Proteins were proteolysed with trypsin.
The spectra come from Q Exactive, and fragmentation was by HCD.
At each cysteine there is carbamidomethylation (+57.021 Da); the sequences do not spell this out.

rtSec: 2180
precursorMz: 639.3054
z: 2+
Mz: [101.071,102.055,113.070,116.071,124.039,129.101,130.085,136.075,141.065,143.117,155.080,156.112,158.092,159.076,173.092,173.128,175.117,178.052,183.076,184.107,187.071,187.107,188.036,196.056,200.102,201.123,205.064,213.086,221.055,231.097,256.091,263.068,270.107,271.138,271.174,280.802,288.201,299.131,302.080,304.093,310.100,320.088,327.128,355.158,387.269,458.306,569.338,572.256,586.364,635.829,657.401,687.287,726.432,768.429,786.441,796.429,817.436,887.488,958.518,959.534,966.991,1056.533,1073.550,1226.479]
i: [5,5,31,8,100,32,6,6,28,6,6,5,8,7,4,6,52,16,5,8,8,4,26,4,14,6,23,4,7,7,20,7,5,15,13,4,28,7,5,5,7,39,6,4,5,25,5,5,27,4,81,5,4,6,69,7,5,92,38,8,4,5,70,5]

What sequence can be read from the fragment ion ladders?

The neutral mass of the precursor (m/z 639.3054, 2+) is 1276.596 Da.

Reading from the C-terminal end, the y series starts at water plus a proton (19.018):
y1 175.117: +156.099 = R
y2 288.201: +113.084 = L/I
y3 387.269: +99.068 = V
y4 458.306: +71.037 = A
y5 586.364: +128.058 = Q
y6 657.401: +71.037 = A
y7 786.441: +129.040 = E
y8 887.488: +101.047 = T
y9 958.518: +71.030 = A
y10 1073.550: +115.032 = D
Delta mass, final y ion to intact peptide (MH+): 204.05 = a gap that could be G + M(+15.99)

b ladder, read from the N-terminal end, beginning with a proton (1.007):
b2 205.064: +204.057 = a gap that could be G + M(+15.99)
b3 320.088: +115.024 = D

Partial sequence: [gap 204.057]DATEAQAVLR. I and L are not distinguished.

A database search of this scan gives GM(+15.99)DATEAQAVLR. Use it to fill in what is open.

204.057 Da is GM(+15.99), whose residues add up to 204.057.
The peptide's calculated mass is 1276.608 Da.

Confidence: near certain, 99%
Identified fragments:
101.07,immonium Q
102.06,immonium E
141.07,b2-CH4SO+
155.08,internal-AT-H2O
158.09,y1-NH3+
159.08,internal-DA-CO
173.09,internal-AT
175.12,y1+
187.07,internal-DA
200.10,internal-AQ
205.06,b2+
213.09,internal-TE-H2O
231.10,internal-TE
256.09,b3-CH4SO+
263.07,internal-M(+15.99)D
271.14,internal-AQA
271.17,y2-NH3+
288.20,y2+
302.08,b3-H2O+
320.09,b3+
327.13,b4-CH4SO+
387.27,y3+
458.31,y4+
569.34,y5-NH3+
586.36,y5+
657.40,y6+
768.43,y7-H2O+
786.44,y7+
887.49,y8+
958.52,y9+
1056.53,y10-NH3+
1073.55,y10+